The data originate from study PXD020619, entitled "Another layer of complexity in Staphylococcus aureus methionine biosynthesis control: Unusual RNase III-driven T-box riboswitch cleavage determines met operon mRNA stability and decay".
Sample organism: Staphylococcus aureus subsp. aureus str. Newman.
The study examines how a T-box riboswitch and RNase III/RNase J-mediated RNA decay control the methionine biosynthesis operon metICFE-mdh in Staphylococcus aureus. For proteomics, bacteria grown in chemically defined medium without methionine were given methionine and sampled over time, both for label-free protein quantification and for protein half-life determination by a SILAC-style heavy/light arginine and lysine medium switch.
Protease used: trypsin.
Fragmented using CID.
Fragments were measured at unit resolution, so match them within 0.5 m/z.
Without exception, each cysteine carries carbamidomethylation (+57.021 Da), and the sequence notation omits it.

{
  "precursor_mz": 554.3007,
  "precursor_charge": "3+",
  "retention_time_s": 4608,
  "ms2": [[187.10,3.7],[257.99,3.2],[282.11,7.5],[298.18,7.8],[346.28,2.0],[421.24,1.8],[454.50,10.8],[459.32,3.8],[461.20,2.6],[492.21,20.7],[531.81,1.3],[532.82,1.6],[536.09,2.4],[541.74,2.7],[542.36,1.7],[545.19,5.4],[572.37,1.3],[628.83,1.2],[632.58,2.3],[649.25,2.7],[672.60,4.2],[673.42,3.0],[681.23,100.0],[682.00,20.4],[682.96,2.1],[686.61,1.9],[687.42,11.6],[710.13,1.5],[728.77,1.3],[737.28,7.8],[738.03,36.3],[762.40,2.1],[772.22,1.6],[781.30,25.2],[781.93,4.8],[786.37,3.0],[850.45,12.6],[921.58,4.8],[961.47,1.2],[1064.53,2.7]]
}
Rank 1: VSLPGITEK[Label:13C(6)15N(2)]DAEDIR[Label:13C(6)15N(4)]
Probability correct: 99%
Also possible: n/a
PTMs: a heavy SILAC label on K9 and a heavy SILAC label on R15 | Formula: C58[13C]12H119N13[15N]6O26 | Monoisotopic mass: 1659.8798 Da | Mass error: +0.3 ppm | Intensity explained: 63% | Cleavages seen: 4 of 14 | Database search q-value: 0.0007 | Source protein: Pyruvate kinase (pyk, Q99TG5) | Protein positions: 165-179 | Measured neutral mass: 1659.880 Da
Fragment annotation: 187.10 -> b2, 282.11 -> b3-H2O, 298.18 -> y2, 454.50 -> b5 or y12³⁺, 492.21 -> y13³⁺, 681.23 -> y12²⁺, 738.03 -> y13²⁺, 781.30 -> y14²⁺